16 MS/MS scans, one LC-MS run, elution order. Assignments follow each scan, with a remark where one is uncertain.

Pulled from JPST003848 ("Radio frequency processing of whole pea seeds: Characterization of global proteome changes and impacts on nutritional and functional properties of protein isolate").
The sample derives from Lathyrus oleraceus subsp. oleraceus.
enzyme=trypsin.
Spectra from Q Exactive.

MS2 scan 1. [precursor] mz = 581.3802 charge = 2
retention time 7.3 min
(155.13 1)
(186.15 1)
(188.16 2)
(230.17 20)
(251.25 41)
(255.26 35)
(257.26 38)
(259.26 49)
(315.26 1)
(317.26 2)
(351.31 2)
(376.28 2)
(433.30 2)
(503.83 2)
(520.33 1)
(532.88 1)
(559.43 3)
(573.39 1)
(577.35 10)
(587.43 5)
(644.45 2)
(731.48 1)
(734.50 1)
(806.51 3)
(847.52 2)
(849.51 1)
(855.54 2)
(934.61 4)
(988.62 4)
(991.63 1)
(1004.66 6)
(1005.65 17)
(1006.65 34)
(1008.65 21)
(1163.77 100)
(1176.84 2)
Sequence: unidentified

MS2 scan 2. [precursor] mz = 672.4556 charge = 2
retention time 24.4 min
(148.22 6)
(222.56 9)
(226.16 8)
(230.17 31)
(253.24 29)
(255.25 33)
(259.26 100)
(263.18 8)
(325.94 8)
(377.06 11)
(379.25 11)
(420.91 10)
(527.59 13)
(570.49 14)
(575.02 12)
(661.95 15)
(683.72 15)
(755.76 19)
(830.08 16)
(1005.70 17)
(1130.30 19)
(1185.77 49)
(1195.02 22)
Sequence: no confident match

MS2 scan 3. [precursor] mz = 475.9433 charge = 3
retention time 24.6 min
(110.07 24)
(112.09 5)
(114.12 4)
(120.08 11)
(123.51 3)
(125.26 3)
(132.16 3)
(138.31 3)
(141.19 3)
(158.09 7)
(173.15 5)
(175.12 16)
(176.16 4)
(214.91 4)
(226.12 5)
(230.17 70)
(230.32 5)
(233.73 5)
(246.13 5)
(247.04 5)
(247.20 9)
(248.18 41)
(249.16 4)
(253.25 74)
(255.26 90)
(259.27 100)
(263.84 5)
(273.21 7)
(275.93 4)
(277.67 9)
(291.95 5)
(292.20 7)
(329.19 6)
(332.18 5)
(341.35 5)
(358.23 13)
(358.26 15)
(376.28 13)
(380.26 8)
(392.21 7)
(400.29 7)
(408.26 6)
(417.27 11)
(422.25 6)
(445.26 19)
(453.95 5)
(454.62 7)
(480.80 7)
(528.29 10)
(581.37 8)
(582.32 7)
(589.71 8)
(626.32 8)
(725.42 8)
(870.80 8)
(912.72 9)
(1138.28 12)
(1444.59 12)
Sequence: unidentified

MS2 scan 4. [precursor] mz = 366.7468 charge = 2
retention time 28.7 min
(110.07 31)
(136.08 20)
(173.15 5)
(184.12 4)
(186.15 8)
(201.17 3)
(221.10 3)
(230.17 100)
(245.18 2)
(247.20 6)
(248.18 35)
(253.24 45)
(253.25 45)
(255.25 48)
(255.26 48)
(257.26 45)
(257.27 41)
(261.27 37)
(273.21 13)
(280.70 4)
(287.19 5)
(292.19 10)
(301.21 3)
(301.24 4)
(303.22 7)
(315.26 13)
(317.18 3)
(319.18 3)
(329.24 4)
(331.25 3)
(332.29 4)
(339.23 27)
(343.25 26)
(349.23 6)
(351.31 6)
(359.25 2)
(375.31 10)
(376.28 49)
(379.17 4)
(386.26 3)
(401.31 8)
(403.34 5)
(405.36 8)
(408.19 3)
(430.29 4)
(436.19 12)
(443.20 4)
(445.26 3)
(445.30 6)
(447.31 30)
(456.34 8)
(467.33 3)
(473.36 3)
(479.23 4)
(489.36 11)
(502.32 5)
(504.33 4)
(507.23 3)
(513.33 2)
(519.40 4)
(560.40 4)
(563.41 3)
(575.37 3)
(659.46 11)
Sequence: none found

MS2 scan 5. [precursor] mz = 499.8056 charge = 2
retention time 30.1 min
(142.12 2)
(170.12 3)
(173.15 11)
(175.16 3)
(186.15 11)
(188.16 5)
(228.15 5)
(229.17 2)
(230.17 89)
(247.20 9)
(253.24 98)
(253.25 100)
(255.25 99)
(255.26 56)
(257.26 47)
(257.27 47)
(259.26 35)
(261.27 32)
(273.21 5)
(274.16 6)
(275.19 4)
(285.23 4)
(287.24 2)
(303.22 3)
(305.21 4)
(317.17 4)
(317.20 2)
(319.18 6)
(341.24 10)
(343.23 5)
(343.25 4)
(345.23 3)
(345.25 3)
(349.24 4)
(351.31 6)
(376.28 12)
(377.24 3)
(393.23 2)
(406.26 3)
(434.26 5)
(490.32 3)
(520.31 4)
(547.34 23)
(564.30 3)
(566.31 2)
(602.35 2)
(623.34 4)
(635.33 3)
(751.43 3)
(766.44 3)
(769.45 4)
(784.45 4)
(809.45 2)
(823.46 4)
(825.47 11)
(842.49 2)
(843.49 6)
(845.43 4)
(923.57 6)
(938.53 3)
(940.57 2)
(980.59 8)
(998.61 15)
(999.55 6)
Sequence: not identified

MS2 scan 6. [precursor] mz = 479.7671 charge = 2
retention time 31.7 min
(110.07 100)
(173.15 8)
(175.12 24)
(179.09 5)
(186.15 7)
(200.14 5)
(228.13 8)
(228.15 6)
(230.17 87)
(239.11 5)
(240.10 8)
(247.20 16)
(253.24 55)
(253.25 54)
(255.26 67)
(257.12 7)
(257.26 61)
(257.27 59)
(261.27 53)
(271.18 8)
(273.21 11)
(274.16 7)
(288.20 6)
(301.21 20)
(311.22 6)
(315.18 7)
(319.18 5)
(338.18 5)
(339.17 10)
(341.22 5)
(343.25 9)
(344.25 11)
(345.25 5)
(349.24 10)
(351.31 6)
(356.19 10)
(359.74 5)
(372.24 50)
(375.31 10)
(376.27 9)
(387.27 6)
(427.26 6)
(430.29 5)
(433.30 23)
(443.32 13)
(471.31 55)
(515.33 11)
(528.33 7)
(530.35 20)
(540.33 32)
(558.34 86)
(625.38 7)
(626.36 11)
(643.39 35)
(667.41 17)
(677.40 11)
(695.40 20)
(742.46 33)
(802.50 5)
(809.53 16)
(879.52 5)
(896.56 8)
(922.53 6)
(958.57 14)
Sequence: unidentified
A peptide near this m/z would explain some peaks: (tmt)-AAVSHVQQVLR (3+, m/z 479.62): 175.12 y1, 288.20 y2, 372.24 b2, 387.27 y3, 471.31 b3, 515.33 y4, 558.34 b4, 643.39 y5, 695.40 b5, 742.46 y6, 879.52 y7, 922.53 b7

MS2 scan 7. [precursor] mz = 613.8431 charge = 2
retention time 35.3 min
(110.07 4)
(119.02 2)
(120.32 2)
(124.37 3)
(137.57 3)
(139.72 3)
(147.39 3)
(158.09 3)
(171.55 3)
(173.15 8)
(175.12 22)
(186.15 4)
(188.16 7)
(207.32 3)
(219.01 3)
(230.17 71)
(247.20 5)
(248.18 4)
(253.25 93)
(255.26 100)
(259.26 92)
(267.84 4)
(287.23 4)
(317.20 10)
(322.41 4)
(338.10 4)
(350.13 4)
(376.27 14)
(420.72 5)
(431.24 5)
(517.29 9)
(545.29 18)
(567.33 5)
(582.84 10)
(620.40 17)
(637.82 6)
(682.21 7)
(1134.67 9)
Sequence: unknown

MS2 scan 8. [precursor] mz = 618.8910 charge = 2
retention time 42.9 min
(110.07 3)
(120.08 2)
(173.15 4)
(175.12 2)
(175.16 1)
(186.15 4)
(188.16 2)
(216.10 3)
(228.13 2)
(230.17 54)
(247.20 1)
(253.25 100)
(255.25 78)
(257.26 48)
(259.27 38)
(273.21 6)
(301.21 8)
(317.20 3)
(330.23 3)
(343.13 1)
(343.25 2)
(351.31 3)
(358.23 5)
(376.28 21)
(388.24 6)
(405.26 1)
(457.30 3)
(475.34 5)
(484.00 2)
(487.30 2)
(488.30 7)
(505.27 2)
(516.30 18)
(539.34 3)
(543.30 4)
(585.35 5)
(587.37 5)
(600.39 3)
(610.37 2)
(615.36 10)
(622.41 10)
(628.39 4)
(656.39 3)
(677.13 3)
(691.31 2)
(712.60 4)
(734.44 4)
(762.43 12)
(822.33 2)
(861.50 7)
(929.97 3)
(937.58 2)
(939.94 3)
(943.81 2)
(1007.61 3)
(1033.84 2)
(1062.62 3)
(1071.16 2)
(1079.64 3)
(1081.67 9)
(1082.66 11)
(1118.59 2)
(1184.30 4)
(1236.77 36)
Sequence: (tmt)-ASQVFVK(tmt) - 0.75
Fragment annotation: 120.08 imm. F, 230.17 tag ion, 273.21 a1, 301.21 b1, 376.28 y1, 388.24 b2, 475.34 y2, 488.30 a3, 516.30 b3, 587.37 a4, 610.37 prec-NH3^2, 615.36 b4, 622.41 y3, 734.44 a5, 762.43 b5, 861.50 b6, 1236.77 prec

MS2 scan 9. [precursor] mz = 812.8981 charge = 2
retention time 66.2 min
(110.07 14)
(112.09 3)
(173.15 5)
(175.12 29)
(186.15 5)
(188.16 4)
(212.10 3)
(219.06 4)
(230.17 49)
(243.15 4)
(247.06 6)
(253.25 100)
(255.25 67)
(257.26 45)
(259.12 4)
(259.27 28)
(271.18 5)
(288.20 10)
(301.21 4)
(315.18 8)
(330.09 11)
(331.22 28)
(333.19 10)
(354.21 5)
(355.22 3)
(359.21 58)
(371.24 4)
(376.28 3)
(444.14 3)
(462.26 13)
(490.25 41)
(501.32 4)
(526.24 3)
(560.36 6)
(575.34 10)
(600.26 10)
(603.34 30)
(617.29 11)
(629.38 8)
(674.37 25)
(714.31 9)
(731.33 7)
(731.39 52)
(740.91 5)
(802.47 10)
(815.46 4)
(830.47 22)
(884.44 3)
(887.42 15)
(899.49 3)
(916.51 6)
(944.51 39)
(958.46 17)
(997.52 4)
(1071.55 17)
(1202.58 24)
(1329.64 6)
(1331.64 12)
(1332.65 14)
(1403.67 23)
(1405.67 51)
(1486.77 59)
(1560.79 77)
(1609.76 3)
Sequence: [+229.1629]-EMLAGVNPC[+45.9877]M[+15.9949]IR - 0.90
Fragment annotation: 112.09 imm. R-NH3, 175.12 y1, 230.17 tag ion, 271.18 y2-NH3, 288.20 y2, 331.22 a1, 359.21 b1, 371.24 y3-CH4SO, 462.26 a2, 490.25 b2, 575.34 a3, 603.34 b3, 617.29 y5-CH4SO, 674.37 b4, 731.33 y6-CH4SO, 731.39 b5, 802.47 a6, 830.47 b6, 887.42 y8-CH4SO, 916.51 a7, 944.51 b7, 958.46 y9-CH4SO, 1071.55 y10-CH4SO, 1202.58 y11-CH4SO

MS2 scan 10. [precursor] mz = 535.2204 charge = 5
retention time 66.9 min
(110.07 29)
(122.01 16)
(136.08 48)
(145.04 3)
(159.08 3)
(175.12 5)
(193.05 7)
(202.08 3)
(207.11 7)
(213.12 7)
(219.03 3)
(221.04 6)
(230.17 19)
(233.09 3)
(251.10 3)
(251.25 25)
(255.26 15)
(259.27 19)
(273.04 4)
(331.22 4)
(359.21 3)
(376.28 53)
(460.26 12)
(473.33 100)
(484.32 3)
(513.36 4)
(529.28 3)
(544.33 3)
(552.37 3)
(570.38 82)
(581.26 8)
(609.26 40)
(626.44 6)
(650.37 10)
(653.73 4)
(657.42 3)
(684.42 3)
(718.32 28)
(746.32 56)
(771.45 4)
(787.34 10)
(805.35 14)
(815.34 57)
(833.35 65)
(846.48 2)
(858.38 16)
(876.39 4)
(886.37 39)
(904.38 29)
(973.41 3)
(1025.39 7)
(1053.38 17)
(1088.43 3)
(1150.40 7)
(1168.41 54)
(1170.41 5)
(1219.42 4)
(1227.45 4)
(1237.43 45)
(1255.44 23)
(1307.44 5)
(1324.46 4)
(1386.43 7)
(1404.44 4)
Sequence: unidentified

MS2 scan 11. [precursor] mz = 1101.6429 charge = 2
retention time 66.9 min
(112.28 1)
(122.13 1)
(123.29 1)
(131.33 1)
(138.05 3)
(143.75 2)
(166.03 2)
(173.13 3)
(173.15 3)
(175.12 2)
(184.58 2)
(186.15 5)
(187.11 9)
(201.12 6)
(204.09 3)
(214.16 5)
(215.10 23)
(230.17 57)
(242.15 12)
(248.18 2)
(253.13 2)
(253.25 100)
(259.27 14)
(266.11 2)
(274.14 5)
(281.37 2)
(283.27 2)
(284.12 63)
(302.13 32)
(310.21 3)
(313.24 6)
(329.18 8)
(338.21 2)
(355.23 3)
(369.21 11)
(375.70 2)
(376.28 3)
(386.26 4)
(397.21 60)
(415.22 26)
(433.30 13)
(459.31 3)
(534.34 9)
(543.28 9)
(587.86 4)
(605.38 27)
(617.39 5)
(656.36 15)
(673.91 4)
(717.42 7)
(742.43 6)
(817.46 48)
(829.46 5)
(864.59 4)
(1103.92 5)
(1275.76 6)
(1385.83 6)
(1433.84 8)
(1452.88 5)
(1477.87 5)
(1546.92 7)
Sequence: no reliable match

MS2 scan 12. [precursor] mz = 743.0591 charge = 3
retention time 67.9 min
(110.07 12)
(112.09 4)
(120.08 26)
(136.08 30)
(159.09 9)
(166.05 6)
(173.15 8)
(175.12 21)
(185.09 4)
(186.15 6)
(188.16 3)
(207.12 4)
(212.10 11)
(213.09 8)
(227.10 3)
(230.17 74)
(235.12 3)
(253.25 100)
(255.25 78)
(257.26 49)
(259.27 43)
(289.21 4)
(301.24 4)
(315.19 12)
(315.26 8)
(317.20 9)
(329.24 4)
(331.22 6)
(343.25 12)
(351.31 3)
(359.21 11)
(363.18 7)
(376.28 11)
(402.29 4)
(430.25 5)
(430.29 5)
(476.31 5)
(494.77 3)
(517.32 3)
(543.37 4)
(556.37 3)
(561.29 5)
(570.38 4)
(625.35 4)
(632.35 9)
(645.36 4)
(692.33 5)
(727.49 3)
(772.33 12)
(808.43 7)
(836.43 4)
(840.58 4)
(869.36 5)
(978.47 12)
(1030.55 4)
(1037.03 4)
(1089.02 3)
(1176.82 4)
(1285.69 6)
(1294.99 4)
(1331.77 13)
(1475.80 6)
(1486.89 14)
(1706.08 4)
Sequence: (tmt)-EAMMSLK(tmt)PELFEGMR - 0.75
Fragment annotation: 112.09 imm. R-NH3, 120.08 imm. F, 175.12 y1, 230.17 tag ion, 331.22 a1, 359.21 b1, 363.18 y3, 430.25 b2, 561.29 b3, 625.35 b7^2, 692.33 b4, 978.47 y8, 1475.80 b9

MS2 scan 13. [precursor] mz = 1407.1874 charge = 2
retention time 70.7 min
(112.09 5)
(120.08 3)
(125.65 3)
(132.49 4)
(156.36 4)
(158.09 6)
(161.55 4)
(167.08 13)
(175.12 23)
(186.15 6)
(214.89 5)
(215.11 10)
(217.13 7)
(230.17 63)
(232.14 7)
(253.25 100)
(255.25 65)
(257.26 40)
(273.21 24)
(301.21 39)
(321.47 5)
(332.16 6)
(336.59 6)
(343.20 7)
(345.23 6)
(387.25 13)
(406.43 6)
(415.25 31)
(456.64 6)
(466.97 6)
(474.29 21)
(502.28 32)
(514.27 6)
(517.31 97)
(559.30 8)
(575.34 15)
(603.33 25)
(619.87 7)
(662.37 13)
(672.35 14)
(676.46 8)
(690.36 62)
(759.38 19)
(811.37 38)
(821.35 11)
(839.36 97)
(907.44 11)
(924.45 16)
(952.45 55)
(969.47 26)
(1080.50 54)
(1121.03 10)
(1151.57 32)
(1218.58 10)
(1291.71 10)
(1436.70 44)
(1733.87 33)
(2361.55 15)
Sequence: [+229.1629]-ANSTSC[+45.9877]IQPSIPSTPFSSTDATLGR - 0.90
Fragment annotation: 112.09 imm. R-NH3, 120.08 imm. F, 158.09 y1-NH3, 175.12 y1, 215.11 y2-NH3, 230.17 tag ion, 232.14 y2, 273.21 a1, 301.21 b1, 332.16 int PFS, 343.20 int ATLG, 345.23 y3, 387.25 a2, 415.25 b2, 474.29 a3, 502.28 b3, 517.31 y5, 575.34 a4, 603.33 b4, 662.37 a5, 672.35 b5-H2O, 690.36 b5, 811.37 a6, 821.35 b6-H2O, 839.36 b6, 924.45 a7, 952.45 b7, 1080.50 b8, 1151.57 y11, 1436.70 y14, 1733.87 y17

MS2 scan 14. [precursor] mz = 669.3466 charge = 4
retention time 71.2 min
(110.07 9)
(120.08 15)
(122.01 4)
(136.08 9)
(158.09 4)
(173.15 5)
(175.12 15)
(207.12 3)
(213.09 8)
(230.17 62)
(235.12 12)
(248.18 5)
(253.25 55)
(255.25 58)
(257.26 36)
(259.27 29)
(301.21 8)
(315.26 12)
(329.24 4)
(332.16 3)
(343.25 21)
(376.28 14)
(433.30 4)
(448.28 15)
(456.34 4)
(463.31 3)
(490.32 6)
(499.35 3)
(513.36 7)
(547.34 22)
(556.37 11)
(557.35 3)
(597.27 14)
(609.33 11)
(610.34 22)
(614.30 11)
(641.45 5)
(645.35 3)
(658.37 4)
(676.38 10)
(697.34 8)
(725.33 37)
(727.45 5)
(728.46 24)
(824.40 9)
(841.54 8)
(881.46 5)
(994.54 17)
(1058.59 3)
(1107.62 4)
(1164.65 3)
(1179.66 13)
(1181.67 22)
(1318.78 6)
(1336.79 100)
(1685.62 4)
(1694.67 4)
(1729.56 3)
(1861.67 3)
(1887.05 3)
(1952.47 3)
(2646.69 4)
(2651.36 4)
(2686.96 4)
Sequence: [+229.1629]-AFC[+45.9877]QVAPDVPHLANM[+15.9949]LEGGGK[+229.1629] - 0.90
Fragment annotation: 110.07 imm. H, 120.08 imm. F, 230.17 tag ion, 301.21 b1, 376.28 y1, 433.30 y2, 448.28 b2, 490.32 y3, 547.34 y4, 597.27 b3, 658.37 y5-H2O, 676.38 y5, 697.34 a4, 725.33 b4, 824.40 b5, 881.46 y15-H2O^2

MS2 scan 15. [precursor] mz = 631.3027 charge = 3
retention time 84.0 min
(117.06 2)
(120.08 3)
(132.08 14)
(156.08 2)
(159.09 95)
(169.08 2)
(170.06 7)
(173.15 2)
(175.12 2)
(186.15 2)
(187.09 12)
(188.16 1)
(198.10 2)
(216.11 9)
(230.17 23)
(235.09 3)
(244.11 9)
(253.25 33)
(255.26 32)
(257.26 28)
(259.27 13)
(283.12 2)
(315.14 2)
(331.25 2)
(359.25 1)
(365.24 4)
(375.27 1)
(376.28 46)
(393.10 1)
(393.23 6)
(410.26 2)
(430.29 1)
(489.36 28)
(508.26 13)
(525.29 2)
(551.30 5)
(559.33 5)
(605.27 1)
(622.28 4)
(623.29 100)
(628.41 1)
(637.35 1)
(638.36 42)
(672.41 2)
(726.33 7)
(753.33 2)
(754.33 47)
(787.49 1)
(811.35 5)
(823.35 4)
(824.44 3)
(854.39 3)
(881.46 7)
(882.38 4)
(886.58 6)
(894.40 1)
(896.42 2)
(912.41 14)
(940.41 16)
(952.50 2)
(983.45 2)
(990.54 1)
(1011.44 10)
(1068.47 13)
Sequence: [+229.1629]-YDDMWAGWC[+45.9877]IK[+229.1629] - 0.90
Fragment annotation: 159.09 imm. W, 216.11 int GW-CO, 230.17 tag ion, 244.11 int GW, 315.14 int WAG, 359.25 y1-NH3, 365.24 a1, 376.28 y1, 393.10 int GWC[+45.9877], 393.23 b1, 489.36 y2, 508.26 b2, 605.27 b3-H2O, 623.29 b3, 638.36 y3, 726.33 a4, 754.33 b4, 824.44 y4, 881.46 y5, 912.41 a5, 940.41 b5, 952.50 y6, 983.45 a6, 1011.44 b6, 1068.47 b7

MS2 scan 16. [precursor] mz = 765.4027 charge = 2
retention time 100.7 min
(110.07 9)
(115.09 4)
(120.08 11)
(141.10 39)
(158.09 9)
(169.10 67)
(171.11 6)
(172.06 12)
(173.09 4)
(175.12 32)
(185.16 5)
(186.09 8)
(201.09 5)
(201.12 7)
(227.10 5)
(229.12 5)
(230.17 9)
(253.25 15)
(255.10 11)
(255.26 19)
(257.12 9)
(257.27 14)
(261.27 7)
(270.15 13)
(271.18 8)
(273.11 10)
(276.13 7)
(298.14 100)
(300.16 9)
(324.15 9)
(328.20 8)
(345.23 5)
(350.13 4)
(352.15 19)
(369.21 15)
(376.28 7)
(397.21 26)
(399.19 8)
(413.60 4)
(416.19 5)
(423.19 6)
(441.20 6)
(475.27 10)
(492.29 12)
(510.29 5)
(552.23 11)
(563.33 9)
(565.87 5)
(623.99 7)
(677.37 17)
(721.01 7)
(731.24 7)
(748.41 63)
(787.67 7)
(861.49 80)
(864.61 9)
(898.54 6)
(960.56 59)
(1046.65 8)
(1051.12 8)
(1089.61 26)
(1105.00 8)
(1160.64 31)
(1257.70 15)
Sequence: no peptide assigned